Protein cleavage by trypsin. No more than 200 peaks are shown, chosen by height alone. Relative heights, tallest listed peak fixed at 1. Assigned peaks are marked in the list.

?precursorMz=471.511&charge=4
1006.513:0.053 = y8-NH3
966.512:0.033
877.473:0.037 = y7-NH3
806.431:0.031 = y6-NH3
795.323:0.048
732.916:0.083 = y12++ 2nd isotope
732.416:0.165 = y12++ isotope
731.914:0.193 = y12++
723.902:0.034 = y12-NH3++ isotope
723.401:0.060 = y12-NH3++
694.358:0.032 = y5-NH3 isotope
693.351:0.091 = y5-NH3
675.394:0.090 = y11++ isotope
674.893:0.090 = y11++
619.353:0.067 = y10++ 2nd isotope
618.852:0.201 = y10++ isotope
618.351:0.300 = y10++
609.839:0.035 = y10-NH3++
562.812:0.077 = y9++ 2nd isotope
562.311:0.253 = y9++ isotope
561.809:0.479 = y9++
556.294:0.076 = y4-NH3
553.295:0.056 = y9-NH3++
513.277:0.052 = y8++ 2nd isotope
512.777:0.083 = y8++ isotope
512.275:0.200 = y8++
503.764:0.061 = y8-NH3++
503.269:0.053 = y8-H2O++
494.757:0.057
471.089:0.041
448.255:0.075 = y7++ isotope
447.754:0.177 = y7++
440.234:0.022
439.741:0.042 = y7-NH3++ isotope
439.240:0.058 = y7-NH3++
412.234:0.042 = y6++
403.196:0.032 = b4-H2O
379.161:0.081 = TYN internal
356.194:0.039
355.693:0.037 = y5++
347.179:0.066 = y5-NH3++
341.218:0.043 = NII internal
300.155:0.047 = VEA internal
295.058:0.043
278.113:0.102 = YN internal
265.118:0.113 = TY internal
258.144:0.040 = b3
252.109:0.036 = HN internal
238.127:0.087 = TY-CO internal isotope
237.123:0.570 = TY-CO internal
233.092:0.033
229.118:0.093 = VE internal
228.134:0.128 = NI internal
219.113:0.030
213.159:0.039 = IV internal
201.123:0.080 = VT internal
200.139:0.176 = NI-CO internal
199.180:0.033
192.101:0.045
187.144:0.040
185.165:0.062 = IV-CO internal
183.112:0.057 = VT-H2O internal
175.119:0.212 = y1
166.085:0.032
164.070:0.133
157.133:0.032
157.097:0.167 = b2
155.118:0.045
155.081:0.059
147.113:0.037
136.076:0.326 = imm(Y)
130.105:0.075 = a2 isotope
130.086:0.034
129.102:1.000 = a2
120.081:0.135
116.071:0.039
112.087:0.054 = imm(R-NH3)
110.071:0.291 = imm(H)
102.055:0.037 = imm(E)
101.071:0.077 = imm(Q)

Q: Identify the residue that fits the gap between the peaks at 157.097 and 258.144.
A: The two peaks differ by 101.047; this matches threonine (T), residue mass 101.048.

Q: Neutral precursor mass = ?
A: 1882.015 Da. Working: subtract the proton mass 1.00728 from the m/z, then multiply by 4.

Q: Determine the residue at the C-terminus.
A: R (arginine).

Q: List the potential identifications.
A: GVTYNIIVEALHNQRR (prob. 99%)

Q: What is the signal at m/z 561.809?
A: The peak at m/z 561.809 is y9++: the last 9 residues (VEALHNQRR), charge 2+.

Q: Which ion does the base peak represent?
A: At m/z 129.102: a2, corresponding to the first 2 residues (GV), charge 1+, minus CO.

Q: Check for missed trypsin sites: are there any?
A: Total missed: 1 (after R15).